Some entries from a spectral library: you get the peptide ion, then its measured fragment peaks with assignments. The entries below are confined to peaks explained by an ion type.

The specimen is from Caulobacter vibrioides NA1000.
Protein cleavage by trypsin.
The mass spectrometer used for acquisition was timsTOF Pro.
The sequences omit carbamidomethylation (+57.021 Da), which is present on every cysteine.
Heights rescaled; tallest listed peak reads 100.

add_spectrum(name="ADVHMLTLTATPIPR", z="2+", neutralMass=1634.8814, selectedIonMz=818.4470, Mz=[269.104, 272.169, 368.172, 395.203, 423.203, 482.308, 554.240, 583.348, 654.392, 667.323, 675.885, 725.410, 750.369, 755.439, 768.380, 863.447, 868.531, 881.456, 964.481, 969.571, 982.495, 1035.528, 1082.656, 1213.697, 1350.761, 1635.891], abundance=[2, 3, 2, 3, 11, 5, 14, 6, 11, 18, 5, 7, 1, 15, 3, 2, 6, 2, 2, 10, 2, 1, 17, 8, 14, 100], ann=["internal HM", "y2", "internal VHM", "a4", "b4", "y4", "b5", "y5", "y6", "b6", "y12²⁺", "y13²⁺", "b7-H2O", "y7", "b7", "b8-H2O", "y8", "b8", "b9-H2O", "y9", "b9", "b10-H2O", "y10", "y11", "y12", "precursor"])
Assignment confidence: confident, 99%

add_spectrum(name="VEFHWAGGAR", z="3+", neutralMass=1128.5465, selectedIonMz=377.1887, Mz=[258.125, 285.136, 286.147, 303.175, 324.142, 343.170, 360.202, 396.163, 414.179, 414.210, 431.235, 451.230, 513.244, 600.285, 617.314], abundance=[4, 6, 22, 1, 4, 5, 8, 12, 3, 7, 40, 2, 3, 4, 100], ann=["internal WA", "internal FH", "y3-NH3", "y3", "internal HW", "y4-NH3", "y4", "internal EFH-H2O", "internal EFH", "y5-NH3", "y5", "y8²⁺", "b4", "y6-NH3", "y6"])
Assignment confidence: confident, 99%